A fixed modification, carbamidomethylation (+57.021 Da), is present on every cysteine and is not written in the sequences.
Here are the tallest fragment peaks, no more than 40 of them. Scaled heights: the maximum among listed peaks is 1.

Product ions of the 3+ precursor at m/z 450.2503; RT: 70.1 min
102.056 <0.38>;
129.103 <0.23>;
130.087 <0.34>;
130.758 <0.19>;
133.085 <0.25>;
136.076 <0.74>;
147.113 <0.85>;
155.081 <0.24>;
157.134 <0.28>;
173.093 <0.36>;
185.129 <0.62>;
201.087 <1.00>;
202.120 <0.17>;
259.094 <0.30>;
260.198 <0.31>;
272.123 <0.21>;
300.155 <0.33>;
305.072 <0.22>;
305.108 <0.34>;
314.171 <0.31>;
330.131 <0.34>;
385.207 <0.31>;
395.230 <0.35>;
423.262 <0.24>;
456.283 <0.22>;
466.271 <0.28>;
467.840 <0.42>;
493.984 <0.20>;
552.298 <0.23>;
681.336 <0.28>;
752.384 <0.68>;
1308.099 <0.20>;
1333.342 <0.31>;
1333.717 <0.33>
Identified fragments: {"y1 +K": 147.113, "y2 +L": 260.198, "y3 +Y": 423.262, "y4 +E": 552.298, "y5 +E": 681.336, "y6 +A": 752.384, "b2 +EA": 201.087, "b3 +V": 300.155, "y1-H2O": 129.103, "y1-NH3": 130.087, "b4-H2O": 395.230, "b5-H2O": 466.271, "a1": 102.056, "a2": 173.093, "LA-CO internal": 157.134, "LA internal": 185.129, "EE internal": 259.094, "LAE internal": 314.171, "AEE internal": 330.131, "ALAE internal": 385.207, "Y immonium": 136.076}
Putative peptide: EAVLALAEEYLK
Certainty: 99%
Next best: none close
PTMs: none
Molecular formula: C62H101N13O20
Theoretical neutral mass: 1347.7286 Da
Error: +0.4 ppm
Intensity explained: 73%
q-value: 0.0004
Species: Sordaria macrospora
Precursor neutral mass: 1347.729 Da
Residues whose order the peaks leave open: E1-A2, L4-L6

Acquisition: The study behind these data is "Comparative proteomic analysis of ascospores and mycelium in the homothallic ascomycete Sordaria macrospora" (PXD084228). Sample from Sordaria macrospora. Conditions of this sample: genotype: wild type; medium: SWG medium. The digest was prepared with trypsin. Precursors were fragmented using HCD; instrument: Q Exactive HF.